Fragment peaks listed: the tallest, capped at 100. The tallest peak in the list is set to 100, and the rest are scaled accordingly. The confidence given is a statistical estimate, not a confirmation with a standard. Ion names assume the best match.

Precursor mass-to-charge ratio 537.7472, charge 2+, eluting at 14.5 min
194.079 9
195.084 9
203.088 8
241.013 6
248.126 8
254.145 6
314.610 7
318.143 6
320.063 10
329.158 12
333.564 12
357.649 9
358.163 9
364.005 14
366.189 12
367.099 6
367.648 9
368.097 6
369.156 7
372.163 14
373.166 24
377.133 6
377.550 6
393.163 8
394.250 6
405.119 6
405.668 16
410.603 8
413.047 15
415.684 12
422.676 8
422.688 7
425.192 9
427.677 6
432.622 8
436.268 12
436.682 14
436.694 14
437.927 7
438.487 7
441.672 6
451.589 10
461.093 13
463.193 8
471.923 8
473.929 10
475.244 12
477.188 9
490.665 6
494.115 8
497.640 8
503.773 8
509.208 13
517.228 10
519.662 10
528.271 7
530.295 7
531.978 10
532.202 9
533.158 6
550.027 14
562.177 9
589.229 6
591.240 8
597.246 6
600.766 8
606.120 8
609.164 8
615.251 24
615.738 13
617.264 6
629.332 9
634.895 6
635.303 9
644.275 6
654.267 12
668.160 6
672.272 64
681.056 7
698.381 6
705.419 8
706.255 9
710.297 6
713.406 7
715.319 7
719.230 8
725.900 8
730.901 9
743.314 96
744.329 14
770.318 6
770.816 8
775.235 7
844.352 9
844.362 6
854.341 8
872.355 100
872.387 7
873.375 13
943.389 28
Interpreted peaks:
b2 195.084
b6 615.251
b7 672.272
b8 743.314
b8^2 372.163
b9 872.355
b9^2 436.682
b10 943.389
b6-H2O 597.246
b7-H2O 654.267
b9-H2O 854.341
b9-H2O^2 427.677
b10-H2O^2 463.193
a7 644.275
a8 715.319
a9 844.362
Shortlist:
- GHGAEYGAEAL: 98%
Elemental formula: C46H67N13O17; Calculated monoisotopic mass: 1073.4778 Da; Mass error: +1.9 ppm; Share of listed intensity explained: 35%; Bond coverage: 6 of 10; Precursor neutral mass: 1073.480 Da

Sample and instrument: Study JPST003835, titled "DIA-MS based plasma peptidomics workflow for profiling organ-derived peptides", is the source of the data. The sample material stems from Mus musculus. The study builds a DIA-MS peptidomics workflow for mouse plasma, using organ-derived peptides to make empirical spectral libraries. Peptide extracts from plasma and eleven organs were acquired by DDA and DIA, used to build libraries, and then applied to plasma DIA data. Sample details: material: plasma; extract: endogenous peptide extract. Measurement was carried out with no protease digestion. Mass spectrometer used: timsTOF HT.